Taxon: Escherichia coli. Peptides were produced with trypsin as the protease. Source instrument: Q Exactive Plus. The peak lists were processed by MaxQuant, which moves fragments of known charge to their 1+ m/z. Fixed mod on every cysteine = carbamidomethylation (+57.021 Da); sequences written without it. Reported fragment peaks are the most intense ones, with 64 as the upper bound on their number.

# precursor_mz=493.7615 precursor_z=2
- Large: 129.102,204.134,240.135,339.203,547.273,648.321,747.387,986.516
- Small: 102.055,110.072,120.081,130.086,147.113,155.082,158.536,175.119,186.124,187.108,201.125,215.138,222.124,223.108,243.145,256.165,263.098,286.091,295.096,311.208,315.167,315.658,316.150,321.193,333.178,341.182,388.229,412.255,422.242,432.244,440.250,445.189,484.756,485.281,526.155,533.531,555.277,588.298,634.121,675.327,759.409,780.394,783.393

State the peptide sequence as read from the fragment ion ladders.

Precursor record: m/z 493.7615 | charge 2+ | neutral mass 985.508 Da.

y ladder, read from the C-terminal end, beginning with water plus a proton (19.018):
y1 147.113: +128.095 = K
y2 204.134: +57.021 = G
y3 333.178: +129.044 = E
y4 432.244: +99.066 = V
y5 547.273: +115.029 = D
y6 648.321: +101.048 = T
y7 747.387: +99.066 = V
From the last y ion to the intact peptide (MH+): 239.13 = a stretch of undetermined residues

b ladder from the N-terminus, baseline proton = 1.007:
b 240.135: +239.128 = a stretch of undetermined residues
b 339.203: +99.068 = V
b 440.250: +101.047 = T
b 555.277: +115.027 = D
b 783.393: +228.116 = possibly D + L/I, or E + V (order not shown)
Taking water and the last b ion from MH+ leaves 185.11 = possibly G + K (order not shown)

Together the steps give [239.128]VTDVEGK, with each open stretch written as its mass.

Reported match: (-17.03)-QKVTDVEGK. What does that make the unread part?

239.128 = (-17.03)-QK (calculated 239.127)
The whole peptide comes to 985.508 Da, against 985.508 measured.

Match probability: 99%
Fragment assignments:
precursor 986.516
y6 648.321
y1-18 129.102
b2 240.135
y7 747.387
y2 204.134
b3 339.203
y5 547.273
y4 432.244
y3 333.178
b3-18 321.193
b2-18 222.124
y3-18 315.167
y1 147.113
precursor-18^2 484.756
y2-18 186.124
b5 555.277
a3 311.208
b4 440.250
y1-17 130.086
y3-17 316.150
b7 783.393
b4-18 422.242
immonium E 102.055
b2-17 223.108
a4 412.255
y6-18^2 315.658
internal VT 201.125
y2-17 187.108